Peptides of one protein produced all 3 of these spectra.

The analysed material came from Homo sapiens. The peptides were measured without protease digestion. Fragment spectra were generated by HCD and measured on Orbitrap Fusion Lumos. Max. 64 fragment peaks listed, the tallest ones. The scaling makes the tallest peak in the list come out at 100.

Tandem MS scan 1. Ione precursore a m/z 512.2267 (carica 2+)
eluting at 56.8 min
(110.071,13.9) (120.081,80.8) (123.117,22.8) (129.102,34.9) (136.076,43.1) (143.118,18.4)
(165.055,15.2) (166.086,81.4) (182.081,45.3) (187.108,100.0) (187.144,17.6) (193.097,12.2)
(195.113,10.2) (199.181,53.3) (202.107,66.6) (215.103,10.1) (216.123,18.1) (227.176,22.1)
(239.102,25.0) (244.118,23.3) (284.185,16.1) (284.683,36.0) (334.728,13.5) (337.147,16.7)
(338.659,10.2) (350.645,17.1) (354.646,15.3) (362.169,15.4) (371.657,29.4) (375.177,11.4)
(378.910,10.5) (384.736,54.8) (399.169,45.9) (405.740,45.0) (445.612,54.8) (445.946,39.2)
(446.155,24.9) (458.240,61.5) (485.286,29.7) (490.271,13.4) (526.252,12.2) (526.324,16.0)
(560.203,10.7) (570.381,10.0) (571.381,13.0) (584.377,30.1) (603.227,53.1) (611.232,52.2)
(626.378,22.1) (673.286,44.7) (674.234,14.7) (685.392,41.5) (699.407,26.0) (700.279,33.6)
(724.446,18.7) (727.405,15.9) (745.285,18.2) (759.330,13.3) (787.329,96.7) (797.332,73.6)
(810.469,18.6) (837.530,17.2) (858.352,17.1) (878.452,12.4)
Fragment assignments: [(166.086, "y1"), (526.252, "b5"), (673.286, "b6"), (787.329, "b7"), (759.330, "a7"), (120.081, "Imm-F")]
Rank 1: IPAEDM[+15.9949]NAF [95%]

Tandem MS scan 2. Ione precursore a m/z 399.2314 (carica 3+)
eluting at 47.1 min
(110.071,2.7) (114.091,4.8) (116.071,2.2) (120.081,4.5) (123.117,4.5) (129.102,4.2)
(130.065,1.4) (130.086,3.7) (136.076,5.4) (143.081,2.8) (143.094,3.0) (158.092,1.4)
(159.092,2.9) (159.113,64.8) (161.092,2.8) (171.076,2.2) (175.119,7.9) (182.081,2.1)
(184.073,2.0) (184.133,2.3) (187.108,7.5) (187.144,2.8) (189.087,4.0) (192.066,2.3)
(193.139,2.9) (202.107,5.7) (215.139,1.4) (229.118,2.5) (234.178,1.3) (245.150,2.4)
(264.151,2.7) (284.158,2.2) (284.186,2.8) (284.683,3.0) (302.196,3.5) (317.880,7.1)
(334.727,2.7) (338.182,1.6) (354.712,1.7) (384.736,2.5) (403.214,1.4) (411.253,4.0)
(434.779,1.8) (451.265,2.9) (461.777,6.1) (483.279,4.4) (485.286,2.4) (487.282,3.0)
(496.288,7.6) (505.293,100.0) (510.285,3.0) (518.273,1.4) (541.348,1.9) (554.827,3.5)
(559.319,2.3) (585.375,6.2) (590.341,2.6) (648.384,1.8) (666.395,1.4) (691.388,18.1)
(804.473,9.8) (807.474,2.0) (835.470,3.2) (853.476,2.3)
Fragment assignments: [(175.119, "y1"), (338.182, "y2"), (451.265, "y3"), (354.712, "y5++"), (411.253, "y6++"), (461.777, "y7++"), (505.293, "y8++"), (554.827, "y9++"), (187.108, "b2"), (158.092, "y1-NH3"), (590.341, "y4-NH3"), (691.388, "y5-NH3"), (804.473, "y6-NH3"), (496.288, "y8-H2O++"), (159.113, "a2"), (161.092, "int(ST-CO)"), (171.076, "int(ST-H2O)"), (187.144, "int(TI-CO)"), (189.087, "int(ST)"), (215.139, "int(TI)"), (136.076, "Imm-Y")]
Rank 1: SVSTITRIYR [99%]

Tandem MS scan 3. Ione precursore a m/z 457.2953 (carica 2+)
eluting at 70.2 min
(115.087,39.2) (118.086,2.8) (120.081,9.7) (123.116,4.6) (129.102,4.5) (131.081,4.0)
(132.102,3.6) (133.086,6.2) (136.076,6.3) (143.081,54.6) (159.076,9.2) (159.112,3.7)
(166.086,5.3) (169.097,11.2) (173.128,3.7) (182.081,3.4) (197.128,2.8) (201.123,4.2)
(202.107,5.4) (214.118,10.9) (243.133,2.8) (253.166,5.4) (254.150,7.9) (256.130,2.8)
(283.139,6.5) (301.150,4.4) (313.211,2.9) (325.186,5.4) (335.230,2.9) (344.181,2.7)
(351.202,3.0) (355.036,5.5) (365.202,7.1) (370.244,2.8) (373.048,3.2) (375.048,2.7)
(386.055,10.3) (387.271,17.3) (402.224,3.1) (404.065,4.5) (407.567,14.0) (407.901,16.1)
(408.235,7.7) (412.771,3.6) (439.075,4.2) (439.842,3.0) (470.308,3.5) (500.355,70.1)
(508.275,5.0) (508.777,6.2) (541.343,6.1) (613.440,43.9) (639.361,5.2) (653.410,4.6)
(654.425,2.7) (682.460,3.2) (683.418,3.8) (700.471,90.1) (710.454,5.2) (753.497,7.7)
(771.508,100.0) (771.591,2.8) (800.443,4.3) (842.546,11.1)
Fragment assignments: [(118.086, "y1"), (387.271, "y3"), (500.355, "y4"), (613.440, "y5"), (700.471, "y6"), (771.508, "y7"), (842.546, "y8"), (143.081, "b2"), (214.118, "b3"), (301.150, "b4"), (683.418, "b7"), (370.244, "y3-NH3"), (682.460, "y6-H2O"), (753.497, "y7-H2O"), (412.771, "y8-H2O++"), (283.139, "b4-H2O"), (115.087, "a2"), (131.081, "int(AS-CO)"), (159.076, "int(AS)"), (173.128, "int(SL-CO)"), (201.123, "int(SL)"), (470.308, "int(SLIR)")]
Rank 1: AAASLIRLV [99%]

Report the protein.
Huntingtin (HTT, P42858).